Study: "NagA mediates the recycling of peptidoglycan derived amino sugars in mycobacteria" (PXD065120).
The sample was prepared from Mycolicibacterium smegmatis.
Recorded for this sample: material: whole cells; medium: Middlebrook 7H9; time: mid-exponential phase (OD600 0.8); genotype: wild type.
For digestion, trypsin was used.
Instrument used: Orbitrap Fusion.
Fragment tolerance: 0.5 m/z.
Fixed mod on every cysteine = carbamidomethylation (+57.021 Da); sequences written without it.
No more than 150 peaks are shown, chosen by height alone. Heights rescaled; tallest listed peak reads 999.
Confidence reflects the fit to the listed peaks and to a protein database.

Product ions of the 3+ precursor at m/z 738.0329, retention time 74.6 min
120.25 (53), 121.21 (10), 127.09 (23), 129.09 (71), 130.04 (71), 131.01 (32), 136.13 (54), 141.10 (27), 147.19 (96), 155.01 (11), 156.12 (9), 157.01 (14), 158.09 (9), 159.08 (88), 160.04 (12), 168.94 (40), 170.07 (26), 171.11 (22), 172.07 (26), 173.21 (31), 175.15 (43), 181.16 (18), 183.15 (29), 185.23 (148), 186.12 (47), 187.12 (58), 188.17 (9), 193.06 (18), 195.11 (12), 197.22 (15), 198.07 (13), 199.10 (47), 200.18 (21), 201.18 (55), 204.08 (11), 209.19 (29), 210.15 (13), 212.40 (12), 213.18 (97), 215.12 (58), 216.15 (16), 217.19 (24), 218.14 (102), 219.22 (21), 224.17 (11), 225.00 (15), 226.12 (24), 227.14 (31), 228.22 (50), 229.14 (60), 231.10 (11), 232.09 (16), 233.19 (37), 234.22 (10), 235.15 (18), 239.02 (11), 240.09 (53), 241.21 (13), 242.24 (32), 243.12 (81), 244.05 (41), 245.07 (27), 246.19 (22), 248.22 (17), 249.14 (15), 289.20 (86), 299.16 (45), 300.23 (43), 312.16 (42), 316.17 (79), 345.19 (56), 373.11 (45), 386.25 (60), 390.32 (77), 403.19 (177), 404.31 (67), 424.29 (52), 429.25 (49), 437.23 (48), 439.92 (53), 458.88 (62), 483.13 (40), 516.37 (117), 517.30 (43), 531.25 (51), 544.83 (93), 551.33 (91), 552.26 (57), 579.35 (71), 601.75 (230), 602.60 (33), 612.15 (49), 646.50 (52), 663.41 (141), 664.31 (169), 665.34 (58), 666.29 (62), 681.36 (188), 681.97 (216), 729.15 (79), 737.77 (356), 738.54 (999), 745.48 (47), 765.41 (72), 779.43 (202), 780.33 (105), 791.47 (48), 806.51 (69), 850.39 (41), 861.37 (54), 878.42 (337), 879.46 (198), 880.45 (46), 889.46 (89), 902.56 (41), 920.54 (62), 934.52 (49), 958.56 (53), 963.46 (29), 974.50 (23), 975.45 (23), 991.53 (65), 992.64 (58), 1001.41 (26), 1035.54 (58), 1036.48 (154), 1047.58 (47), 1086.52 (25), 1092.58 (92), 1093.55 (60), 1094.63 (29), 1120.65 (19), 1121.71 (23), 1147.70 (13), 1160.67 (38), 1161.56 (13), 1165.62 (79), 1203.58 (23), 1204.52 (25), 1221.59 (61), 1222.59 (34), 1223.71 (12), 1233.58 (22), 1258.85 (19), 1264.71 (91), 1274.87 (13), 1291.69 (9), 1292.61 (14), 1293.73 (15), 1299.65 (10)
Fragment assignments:
m/z 120.25: F immonium
m/z 136.13: Y immonium
m/z 175.15: y1
m/z 187.12: a2
m/z 215.12: b2
m/z 316.17: a3
m/z 516.37: y4
m/z 517.30: y4 iso1
m/z 878.42: y15^2+
m/z 1147.70: b10
m/z 1204.52: b11
Putative peptide: VDEIAEFTELGEYLSMPLR
Match probability: 90%
Not ruled out: none in contention
Formula: C99H154N22O33S; Precursor error: -0.0 ppm; Intensity explained: 10%; Neutral mass: 2211.077 Da; Stretches of unproven order: V1-D2, E3-I4, A5-L10, E12-S15, M16-L18